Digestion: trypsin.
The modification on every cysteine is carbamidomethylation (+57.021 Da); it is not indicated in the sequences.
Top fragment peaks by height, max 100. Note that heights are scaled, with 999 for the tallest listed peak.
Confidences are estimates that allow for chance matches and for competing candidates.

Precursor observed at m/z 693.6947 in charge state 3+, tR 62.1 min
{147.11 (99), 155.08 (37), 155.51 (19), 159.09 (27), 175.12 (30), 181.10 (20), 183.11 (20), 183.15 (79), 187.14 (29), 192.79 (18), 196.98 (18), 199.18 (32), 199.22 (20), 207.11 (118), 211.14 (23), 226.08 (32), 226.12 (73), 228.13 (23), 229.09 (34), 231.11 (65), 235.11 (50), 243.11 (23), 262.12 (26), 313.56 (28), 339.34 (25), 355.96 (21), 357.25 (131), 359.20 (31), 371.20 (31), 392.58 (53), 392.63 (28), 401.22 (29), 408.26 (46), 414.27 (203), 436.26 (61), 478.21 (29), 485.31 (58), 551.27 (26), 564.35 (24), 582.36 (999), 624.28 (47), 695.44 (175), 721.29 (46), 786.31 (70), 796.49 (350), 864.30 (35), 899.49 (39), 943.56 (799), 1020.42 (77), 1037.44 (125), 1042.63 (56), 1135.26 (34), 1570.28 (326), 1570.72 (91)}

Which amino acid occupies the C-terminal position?
Residue: lysine (K).

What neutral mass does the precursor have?
(m/z − 1.00728) × 3 = 2078.062 Da.

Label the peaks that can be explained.
147.11 y1 +K, 357.25 y3 +PI, 414.27 y4 +G, 485.31 y5 +A, 582.36 y6 +P, 695.44 y7 +L, 796.49 y8 +T, 943.56 y9 +F, 1042.63 y10 +V, 235.11 b2 +AY, 624.28 b5 +QNF, 1037.44 b10, 721.29 b6-NH3, 1020.42 b10-NH3, 207.11 a2, 155.08 int. GP, 183.15 int. LP-CO, 211.14 int. LP, 226.12 int. PAG, 229.09 int. NGG, 243.11 int. QN, 262.12 int. NF, 436.26 int. PAGPI

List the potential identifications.
AYQNFNGGNAVFTLPAGPIK (0.99)